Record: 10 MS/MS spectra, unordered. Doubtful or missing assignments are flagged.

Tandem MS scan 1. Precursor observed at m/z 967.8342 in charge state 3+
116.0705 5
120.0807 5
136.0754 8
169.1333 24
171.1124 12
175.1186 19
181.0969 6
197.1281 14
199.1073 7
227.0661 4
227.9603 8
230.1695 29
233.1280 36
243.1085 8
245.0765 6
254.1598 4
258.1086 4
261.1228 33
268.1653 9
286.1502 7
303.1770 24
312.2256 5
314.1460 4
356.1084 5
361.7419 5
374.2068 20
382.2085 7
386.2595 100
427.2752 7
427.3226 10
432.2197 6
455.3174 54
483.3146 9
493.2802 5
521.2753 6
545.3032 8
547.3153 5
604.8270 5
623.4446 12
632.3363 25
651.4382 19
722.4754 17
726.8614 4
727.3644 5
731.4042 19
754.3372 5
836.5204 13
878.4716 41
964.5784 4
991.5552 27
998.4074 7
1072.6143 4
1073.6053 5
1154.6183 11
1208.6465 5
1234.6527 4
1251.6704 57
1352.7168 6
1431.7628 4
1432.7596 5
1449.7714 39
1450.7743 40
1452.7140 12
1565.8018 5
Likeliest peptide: PK(tmt)PVANQEDEDPTPYLFVSLEQR
ID confidence: almost certain, 99%
Other possibilities: none in contention
Modifications: a TMT 6/10/11-plex tag on K2
Mass error: +1.7 ppm
Intensity explained: 81%
Cleavages seen: 19 of 22
Identified fragments:
1251.67: y10
455.32: b2
878.47: y7
1450.77: y12+i
1449.77: y12
233.13: internal PY-CO
261.12: internal PY
230.17: cleaved tag
991.56: y8
632.34: y5
303.18: y2
169.13: internal PV-CO
374.21: internal PYL
731.40: y6
175.12: y1
651.44: b4
722.48: b5
197.13: internal PV
836.52: b6
171.11: internal VA
1452.71: b11
623.44: a4
1154.62: y9
427.32: a2
268.17: internal PVA
136.08: immonium Y
545.30: y4
243.11: internal NQ
382.21: internal PVAN
199.11: internal PT
286.15: y2-NH3
181.10: internal PT-H2O
1352.72: y11
521.28: internal PYLF
245.08: internal ED
432.22: y3
1208.65: b9
727.36: b11(2+)+i
120.08: immonium F
547.32: b8(2+)
361.74: b5(2+)
1432.76: y12-H2O+i
604.83: b9(2+)
258.11: internal QE
726.86: b11(2+)
314.15: internal ANQ
1431.76: y12-H2O
964.58: b7
227.07: internal ED-H2O
1234.65: y10-NH3

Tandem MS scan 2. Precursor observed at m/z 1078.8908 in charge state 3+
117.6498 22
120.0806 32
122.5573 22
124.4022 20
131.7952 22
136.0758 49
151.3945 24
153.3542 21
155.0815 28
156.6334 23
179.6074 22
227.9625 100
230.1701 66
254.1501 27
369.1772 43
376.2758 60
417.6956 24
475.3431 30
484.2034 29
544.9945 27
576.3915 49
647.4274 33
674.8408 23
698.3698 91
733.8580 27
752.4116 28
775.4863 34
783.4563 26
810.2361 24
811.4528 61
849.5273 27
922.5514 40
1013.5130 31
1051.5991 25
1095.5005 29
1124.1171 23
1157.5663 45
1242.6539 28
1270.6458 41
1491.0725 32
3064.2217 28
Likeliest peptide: (tmt)-SYAFLSN(deam)GSLPVPGVDDYAEFQATVK(tmt)
ID confidence: highly likely, 90%
Other possibilities: none in contention
Modifications: a TMT 6/10/11-plex tag on the N-terminus, deamidation on N7 and a TMT 6/10/11-plex tag on K26
Mass error: -1.0 ppm
Intensity explained: 60%
Cleavages seen: 12 of 25
Identified fragments:
698.37: b4
230.17: cleaved tag
811.45: b5
376.28: y1
576.39: y3
136.08: immonium Y
1157.57: b9
369.18: internal PGVD
1270.65: b10
922.55: y6
775.49: y5
647.43: y4
120.08: immonium F
1013.51: b7
475.34: y2
484.20: internal PGVDD
1242.65: a10
155.08: internal PG
254.15: internal VPG
783.46: a5
1051.60: y7

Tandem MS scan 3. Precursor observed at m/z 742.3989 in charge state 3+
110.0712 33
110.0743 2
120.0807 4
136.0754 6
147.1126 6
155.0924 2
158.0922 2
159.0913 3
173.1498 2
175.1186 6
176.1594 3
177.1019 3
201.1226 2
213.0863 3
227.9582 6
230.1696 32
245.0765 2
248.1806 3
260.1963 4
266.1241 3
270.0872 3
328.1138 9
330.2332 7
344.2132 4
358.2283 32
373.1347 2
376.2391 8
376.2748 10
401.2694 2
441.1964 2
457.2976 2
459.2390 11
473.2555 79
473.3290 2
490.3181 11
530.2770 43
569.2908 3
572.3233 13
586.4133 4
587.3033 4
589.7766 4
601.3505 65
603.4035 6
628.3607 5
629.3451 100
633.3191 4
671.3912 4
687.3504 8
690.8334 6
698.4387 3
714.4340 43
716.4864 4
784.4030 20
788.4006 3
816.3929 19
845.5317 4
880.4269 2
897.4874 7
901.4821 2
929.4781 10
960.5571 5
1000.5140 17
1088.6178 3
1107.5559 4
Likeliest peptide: (tmt)-NLN(deam)DEIAHQDELINK(tmt)
ID confidence: almost certain, 99%
Other possibilities: none in contention
Modifications: a TMT 6/10/11-plex tag on the N-terminus, deamidation on N3 and a TMT 6/10/11-plex tag on K15
Mass error: +0.3 ppm
Intensity explained: 28%
Cleavages seen: 14 of 14
Identified fragments:
110.07: immonium H
230.17: cleaved tag
816.39: b5
1000.51: b7
572.32: b3
490.32: y2
376.27: y1
929.48: b6
687.35: b4
603.40: y3
690.83: b10(2+)
960.56: y6
344.21: b1
633.32: b9(2+)
845.53: y5
716.49: y4
1088.62: y7
569.29: b8(2+)
788.40: a5
373.13: internal QDE
901.48: a6
457.30: b2

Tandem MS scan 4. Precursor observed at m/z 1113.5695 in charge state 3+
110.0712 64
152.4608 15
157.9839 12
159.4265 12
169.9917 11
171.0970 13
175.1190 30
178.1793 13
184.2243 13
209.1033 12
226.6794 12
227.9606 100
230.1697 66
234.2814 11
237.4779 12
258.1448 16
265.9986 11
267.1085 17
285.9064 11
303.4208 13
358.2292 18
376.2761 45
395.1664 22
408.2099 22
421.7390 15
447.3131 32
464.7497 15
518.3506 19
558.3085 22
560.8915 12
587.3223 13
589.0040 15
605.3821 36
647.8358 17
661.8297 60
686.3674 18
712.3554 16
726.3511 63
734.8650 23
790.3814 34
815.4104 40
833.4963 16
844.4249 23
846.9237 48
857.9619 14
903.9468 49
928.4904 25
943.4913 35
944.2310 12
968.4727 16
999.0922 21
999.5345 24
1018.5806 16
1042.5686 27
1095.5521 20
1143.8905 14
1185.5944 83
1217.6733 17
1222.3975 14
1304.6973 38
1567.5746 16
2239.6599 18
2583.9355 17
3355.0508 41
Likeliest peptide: (tmt)-QAEQELADAHEQLNEVSAQNAS(fo)ISAAK(tmt)
ID confidence: highly likely, 85%
Other possibilities: none in contention
Modifications: a TMT 6/10/11-plex tag on the N-terminus, formylation on S22 and a TMT 6/10/11-plex tag on K27
Mass error: +2.2 ppm
Intensity explained: 56%
Cleavages seen: 21 of 26
Identified fragments:
1185.59: b9
230.17: cleaved tag
110.07: immonium H
726.35: b11(2+)
661.83: b10(2+)
903.95: b14(2+)
846.92: b13(2+)
376.28: y1
815.41: b5
1304.70: y11
605.38: y4
790.38: b12(2+)
447.31: y2
928.49: b6
999.53: b7
558.31: b3
395.17: internal HEQ
518.35: y3
686.37: b4
358.23: b1
1217.67: y10
267.11: internal HE
968.47: b15(2+)
258.14: internal VSA
833.50: y6
1018.58: y8
209.10: internal AH

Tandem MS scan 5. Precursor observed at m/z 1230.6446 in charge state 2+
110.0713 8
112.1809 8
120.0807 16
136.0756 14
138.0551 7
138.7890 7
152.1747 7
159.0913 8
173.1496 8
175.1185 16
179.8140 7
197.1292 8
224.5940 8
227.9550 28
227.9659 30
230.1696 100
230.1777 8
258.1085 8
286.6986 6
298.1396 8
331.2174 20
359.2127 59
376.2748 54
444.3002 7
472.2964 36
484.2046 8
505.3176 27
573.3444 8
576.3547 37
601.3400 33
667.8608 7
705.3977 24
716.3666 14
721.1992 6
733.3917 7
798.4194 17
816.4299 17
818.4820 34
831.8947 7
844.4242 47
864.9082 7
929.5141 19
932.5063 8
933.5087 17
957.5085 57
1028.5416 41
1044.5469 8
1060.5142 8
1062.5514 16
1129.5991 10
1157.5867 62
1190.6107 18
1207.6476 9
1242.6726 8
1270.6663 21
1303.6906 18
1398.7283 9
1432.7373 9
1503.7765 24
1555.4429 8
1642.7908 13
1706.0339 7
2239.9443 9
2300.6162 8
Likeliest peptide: (tmt)-ELES(fo)QLAEIQEDLEAEK(tmt)
ID confidence: highly likely, 90%
Other possibilities: none in contention
Modifications: a TMT 6/10/11-plex tag on the N-terminus, formylation on S4 and a TMT 6/10/11-plex tag on K17
Mass error: +2.5 ppm
Intensity explained: 73%
Cleavages seen: 16 of 16
Identified fragments:
230.17: cleaved tag
1157.59: b8
359.21: b1
957.51: b6
376.27: y1
844.42: b5
1028.54: b7
576.35: y3
472.30: b2
818.48: y5
601.34: b3
505.32: y2
1503.78: y11
705.40: y4
1270.67: b9
331.22: a1
929.51: a6
1190.61: y8
1303.69: y9
816.43: a5
933.51: y6
1062.55: y7
716.37: b4
1642.79: b12
1129.60: a8
1432.74: y10
1398.73: b10
1044.55: y7-H2O
573.34: a3
1242.67: a9
258.11: internal QE
444.30: a2

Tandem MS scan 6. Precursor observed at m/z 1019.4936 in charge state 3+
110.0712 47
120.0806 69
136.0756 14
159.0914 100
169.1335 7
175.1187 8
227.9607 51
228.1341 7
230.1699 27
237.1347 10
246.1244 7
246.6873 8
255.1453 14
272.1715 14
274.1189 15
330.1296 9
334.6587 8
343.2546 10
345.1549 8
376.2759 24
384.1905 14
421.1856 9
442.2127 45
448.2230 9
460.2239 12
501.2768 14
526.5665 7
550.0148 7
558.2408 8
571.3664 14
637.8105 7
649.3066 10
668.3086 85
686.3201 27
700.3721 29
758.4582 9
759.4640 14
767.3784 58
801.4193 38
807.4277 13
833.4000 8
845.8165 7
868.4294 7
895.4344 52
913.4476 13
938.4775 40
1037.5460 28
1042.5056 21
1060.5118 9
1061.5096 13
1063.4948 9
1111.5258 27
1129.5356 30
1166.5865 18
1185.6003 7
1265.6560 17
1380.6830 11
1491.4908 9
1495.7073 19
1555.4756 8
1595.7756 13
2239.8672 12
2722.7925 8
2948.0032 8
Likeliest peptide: not identified

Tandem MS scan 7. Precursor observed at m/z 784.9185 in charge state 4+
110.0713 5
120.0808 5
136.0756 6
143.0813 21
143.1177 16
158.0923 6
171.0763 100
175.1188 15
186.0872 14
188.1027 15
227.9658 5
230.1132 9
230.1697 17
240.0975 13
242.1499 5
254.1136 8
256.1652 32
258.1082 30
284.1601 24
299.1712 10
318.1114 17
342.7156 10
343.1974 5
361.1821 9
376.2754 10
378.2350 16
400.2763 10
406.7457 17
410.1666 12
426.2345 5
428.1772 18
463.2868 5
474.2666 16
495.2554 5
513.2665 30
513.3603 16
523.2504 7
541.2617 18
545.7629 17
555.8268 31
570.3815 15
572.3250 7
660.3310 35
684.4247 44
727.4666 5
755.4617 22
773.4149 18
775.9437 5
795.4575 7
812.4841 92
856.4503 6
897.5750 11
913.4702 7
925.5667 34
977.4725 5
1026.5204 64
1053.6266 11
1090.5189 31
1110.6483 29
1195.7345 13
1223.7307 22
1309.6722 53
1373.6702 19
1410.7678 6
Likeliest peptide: (tmt)-GLLGNAGLQGLP(ox)GSP(ox)GIP(ox)GLP(ox)GM(ox)IGEIGER
ID confidence: more likely than not, 70%
Other possibilities: none in contention
Identified fragments:
812.48: b7
1026.52: y10-CH4SO
1309.67: y13-CH4SO
684.42: b5
660.33: y6
925.57: b8
1090.52: y10
258.11: internal P(ox)GS
1110.65: b10
284.16: internal GLP(ox)
1223.73: b11
755.46: b6
1373.67: y13
773.41: y7
428.18: internal P(ox)GSP(ox)G
541.26: internal P(ox)GSP(ox)GI
545.76: y10(2+)
318.11: internal P(ox)GM(ox)
230.17: cleaved tag
513.36: b3
474.27: y4
175.12: y1
570.38: b4
240.10: internal P(ox)GS-H2O
1195.73: a11
897.58: a8
1053.63: b9
400.28: b2
299.17: internal GLQ
361.18: y3
913.47: y9-CH4SO
795.46: b7-NH3
158.09: y1-NH3
856.45: y8-CH4SO
242.15: internal AGL
977.47: y9
727.47: a6

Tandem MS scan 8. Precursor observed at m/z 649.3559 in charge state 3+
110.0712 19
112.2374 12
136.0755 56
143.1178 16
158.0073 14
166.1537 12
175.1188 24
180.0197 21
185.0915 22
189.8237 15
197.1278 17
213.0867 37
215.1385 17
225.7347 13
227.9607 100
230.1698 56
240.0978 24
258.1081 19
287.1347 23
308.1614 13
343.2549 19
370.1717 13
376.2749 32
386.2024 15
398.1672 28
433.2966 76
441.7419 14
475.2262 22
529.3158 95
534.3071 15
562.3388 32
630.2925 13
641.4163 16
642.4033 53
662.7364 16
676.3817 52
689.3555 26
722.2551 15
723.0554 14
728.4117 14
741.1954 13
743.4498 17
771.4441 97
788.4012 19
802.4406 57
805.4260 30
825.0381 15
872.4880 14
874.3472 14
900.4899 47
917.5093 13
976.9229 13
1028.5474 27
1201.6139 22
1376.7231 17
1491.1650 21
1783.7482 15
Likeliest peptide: (tmt)-IAN(deam)LEEQLENEGK(tmt)
ID confidence: almost certain, 98%
Other possibilities: none in contention
Modifications: a TMT 6/10/11-plex tag on the N-terminus, deamidation on N3 and a TMT 6/10/11-plex tag on K13
Mass error: +2.5 ppm
Intensity explained: 43%
Cleavages seen: 11 of 12
Identified fragments:
771.44: b5
529.32: b3
433.30: y2
230.17: cleaved tag
642.40: b4
676.38: y4
900.49: b6
376.27: y1
562.34: y3
805.43: y5
1028.55: b7
343.25: b1
788.40: y5-NH3
743.45: a5
872.49: a6

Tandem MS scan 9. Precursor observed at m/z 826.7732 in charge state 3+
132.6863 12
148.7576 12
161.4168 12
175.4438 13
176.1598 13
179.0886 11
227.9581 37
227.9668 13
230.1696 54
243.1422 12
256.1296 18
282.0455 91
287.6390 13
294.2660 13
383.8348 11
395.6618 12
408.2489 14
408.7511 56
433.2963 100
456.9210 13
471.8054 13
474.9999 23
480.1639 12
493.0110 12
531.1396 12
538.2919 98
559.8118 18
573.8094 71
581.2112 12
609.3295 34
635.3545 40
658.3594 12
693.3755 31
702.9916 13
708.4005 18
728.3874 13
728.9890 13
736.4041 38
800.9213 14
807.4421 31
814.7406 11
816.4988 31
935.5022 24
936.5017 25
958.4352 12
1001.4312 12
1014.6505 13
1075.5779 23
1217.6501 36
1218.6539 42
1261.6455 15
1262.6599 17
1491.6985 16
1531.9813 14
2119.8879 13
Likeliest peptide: (tmt)-NK(tmt)N(deam)GSDAAPASAGAATSDGK(tmt)
ID confidence: highly likely, 95%
Other possibilities: none in contention
Modifications: a TMT 6/10/11-plex tag on the N-terminus, a TMT 6/10/11-plex tag on K2, deamidation on N3 and a TMT 6/10/11-plex tag on K20
Mass error: +0.5 ppm
Intensity explained: 59%
Cleavages seen: 11 of 19
Identified fragments:
433.30: y2
538.29: b6(2+)
573.81: b7(2+)
408.75: b3(2+)
230.17: cleaved tag
1218.65: b8+i
635.35: y4
736.40: y5
1217.65: b8
609.33: b8(2+)
816.50: b3
693.38: b10(2+)
807.44: y6
936.50: y8+i
935.50: y8
1075.58: b6
256.13: internal PAS
1262.66: y12+i
1261.65: y12
800.92: b13(2+)

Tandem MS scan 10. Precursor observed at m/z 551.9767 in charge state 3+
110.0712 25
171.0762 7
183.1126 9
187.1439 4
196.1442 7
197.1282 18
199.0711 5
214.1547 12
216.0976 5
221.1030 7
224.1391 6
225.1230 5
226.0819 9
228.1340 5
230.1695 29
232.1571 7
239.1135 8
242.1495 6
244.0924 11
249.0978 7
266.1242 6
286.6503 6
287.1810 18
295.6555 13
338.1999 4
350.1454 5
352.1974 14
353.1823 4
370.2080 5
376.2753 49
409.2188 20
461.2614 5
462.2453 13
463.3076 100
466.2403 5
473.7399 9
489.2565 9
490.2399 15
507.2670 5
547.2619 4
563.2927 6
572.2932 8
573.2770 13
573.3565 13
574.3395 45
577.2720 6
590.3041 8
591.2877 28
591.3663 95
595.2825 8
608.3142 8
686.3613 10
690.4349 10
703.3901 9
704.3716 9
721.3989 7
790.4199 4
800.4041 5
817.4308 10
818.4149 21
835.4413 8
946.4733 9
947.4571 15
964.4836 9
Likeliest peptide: QLQHTLNEVQSK(tmt)
ID confidence: almost certain, 99%
Other possibilities: none in contention
Modifications: a TMT 6/10/11-plex tag on K12
Mass error: +2.1 ppm
Intensity explained: 77%
Cleavages seen: 10 of 11
Identified fragments:
463.31: y2
591.37: y3
376.28: y1
230.17: cleaved tag
591.29: b5-NH3
110.07: immonium H
818.41: b7-NH3
409.22: b7-H2O(2+)
287.18: y3-H2O(2+)
490.24: b4-NH3
947.46: b8-NH3
352.20: b3-H2O
573.36: y3-H2O
295.66: b5-H2O(2+)
214.15: a2
244.09: internal NE
690.43: y4
817.43: b7-H2O
704.37: b6-NH3
489.26: b4-H2O
473.74: b8-H2O(2+)
703.39: b6-H2O
226.08: internal NE-H2O
946.47: b8-H2O
964.48: b8
590.30: b5-H2O
239.11: internal HT
608.31: b5
835.44: b7
221.10: internal HT-H2O
232.16: y2(2+)
721.40: b6
266.12: internal QH
224.14: b2-H2O
242.15: b2
466.24: internal HTLN
216.10: internal QS
228.13: internal LN
225.12: b2-NH3
507.27: b4
370.21: b3
353.18: b3-NH3

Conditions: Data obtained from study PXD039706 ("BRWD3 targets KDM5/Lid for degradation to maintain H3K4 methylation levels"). organism=Drosophila melanogaster. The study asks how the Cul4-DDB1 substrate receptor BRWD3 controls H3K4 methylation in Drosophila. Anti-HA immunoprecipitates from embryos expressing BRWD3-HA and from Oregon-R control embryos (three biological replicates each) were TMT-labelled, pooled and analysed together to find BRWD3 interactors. 18-24 h embryos lysed in NP40 buffer; anti-HA magnetic bead IP; methanol/chloroform precipitation, trypsin digestion, TMT10plex labelling, pooled; MudPIT (C18/SCX) nanoLC-MS/MS with data-dependent HCD on Orbitrap. Sample details: material: embryos; time: 18-24 h after egg laying; extract: anti-HA immunoprecipitation; mixed conditions: BRWD3-HA IP and Oregon-R control IP, 3 replicates each. Digestion: trypsin. The peptide ions were fragmented by HCD; the mass spectrometer was Orbitrap Fusion.